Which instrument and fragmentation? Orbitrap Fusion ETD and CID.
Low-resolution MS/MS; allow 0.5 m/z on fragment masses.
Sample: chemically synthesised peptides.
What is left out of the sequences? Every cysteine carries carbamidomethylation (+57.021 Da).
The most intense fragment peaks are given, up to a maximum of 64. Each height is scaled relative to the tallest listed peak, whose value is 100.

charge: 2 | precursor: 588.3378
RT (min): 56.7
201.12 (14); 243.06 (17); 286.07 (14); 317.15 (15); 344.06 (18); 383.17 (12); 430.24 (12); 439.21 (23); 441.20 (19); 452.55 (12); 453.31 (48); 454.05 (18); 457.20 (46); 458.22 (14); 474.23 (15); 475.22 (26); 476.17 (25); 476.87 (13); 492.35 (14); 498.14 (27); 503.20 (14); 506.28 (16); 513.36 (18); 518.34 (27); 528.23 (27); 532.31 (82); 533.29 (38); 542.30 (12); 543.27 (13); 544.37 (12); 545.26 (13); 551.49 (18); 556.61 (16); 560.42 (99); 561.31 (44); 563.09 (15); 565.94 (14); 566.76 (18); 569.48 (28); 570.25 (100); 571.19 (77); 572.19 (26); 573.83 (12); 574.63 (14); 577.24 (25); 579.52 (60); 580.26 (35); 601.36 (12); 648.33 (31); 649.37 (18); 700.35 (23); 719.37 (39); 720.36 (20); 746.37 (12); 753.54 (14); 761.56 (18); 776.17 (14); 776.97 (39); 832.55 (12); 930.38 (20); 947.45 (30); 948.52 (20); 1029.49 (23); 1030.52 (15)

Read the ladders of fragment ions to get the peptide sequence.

With a charge of 2+, the precursor at m/z 588.3378 amounts to 1174.661 Da as a neutral molecule.

y ladder from the C-terminus, baseline water + proton = 19.018:
y? 317.15: +298.13 = an unread stretch
y? 430.24: +113.09 = L/I
y? 577.24: +147.00 = F
y? 648.33: +71.09 = A
y? 719.37: +71.04 = A
y? 832.55: +113.18 = L/I
y? 947.45: +114.90 = D
Gap from the last y ion to MH+: 228.22 = a mass that would fit D + L/I, or E + V, or M + P, or N + N

b ladder (N-terminus first), start = proton (1.007):
b? 344.06: +343.05 = an unread stretch
b? 457.20: +113.14 = L/I
b? 528.23: +71.03 = A
b? 746.37: +218.14 = a mass that would fit A + F, or A + M(+15.99), or M + S
b? 930.38: +184.01 = a mass that would fit A + L/I, or P + S
b? 1029.49: +99.11 = V
Subtracting water and the last b ion from MH+: 128.17 = K/Q

b 930.38 plus y 317.15 differs from the neutral mass plus two protons by 70.85 = A

That gives (228.22 Da)DLAAFLAV(K/Q); these steps do not settle the rest. Leu and Ile weigh the same, so both are written L.

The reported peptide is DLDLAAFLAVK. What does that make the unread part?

228.22 Da is DL, whose residues add up to 228.111.
Peptide mass: 1174.660 Da (calculated).

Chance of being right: 0.99
Fragment matches:
a2	201.12
y3	317.15
b3	344.06
y4	430.24
b4-H2O	439.21
b4	457.20
b4 isotope	458.22
y9^2	474.23
b5	528.23
y5	577.24
p-H2O^2	579.52
p-NH3^2	580.26
y6	648.33
y7	719.37
y7 isotope	720.36
b7	746.37
y8	832.55
b9	930.38
y9	947.45
y9 isotope	948.52
b10	1029.49
b10 isotope	1030.52